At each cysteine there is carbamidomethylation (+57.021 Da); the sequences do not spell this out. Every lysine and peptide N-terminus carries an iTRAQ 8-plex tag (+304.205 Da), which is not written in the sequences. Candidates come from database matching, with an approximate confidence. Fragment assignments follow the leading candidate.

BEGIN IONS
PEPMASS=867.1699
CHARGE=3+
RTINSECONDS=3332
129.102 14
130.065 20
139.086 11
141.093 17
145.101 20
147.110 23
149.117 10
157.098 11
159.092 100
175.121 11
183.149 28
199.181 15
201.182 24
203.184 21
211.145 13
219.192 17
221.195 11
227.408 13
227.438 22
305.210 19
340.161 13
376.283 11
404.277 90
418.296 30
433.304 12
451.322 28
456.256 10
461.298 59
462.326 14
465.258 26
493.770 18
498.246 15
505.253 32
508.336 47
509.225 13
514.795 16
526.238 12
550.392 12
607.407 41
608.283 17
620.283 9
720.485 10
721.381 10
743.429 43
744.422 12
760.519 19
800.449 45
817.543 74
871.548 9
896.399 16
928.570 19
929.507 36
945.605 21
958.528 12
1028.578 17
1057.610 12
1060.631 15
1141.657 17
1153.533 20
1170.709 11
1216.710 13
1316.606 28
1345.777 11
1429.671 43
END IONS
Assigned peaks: no assignments
Rank 1: no reliable match
Neutral mass: 2598.488 Da

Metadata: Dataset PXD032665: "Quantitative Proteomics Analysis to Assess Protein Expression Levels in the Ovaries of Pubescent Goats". The sample was prepared from Capra hircus. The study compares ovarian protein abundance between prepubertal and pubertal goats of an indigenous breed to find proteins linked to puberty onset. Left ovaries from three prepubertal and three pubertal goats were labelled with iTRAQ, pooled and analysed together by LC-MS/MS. Experimental condition: strain: Anhui white goat; material: ovary; itraq mix: prepubertal and pubertal ovaries. Protease for the digest: trypsin. The measurements were made on Q Exactive HF.